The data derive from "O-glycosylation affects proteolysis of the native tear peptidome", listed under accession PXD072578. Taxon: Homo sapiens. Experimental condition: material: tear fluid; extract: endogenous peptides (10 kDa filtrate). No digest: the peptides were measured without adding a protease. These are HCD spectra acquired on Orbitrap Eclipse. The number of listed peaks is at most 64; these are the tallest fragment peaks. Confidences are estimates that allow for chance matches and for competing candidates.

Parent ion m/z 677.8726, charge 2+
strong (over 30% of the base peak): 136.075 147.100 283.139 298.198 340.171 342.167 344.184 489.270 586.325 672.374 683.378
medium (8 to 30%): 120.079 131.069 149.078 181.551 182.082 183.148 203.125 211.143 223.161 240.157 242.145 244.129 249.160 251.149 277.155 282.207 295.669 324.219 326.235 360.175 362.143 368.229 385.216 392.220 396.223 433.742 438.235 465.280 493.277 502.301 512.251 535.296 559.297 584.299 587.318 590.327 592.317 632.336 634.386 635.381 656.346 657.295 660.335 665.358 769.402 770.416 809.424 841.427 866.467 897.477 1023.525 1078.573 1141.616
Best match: YLPGQLPPPPLY
Assignment confidence: very strong
Precursor mass error: -1.9 ppm
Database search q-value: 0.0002
Protein: Opiorphin prepropeptide (OPRPN, Q99935)
Residues: 29-40
Protein's organism: Homo sapiens
Stretches of unproven order: Y1-L2, P3-Q5, P10-L11
Annotation: 136.075: immonium Y, 182.082: y1+, 249.160: a2+, 277.155: b2+, 283.139: internal-PGQ, 392.220: y3+, 396.223: internal-LPGQ, 489.270: y4+, 493.277: internal-PGQLP, 502.301: internal-PPPPL, 559.297: b5+, 586.325: y5+, 590.327: internal-PGQLPP, 672.374: b6+, 683.378: y6+, 866.467: b8+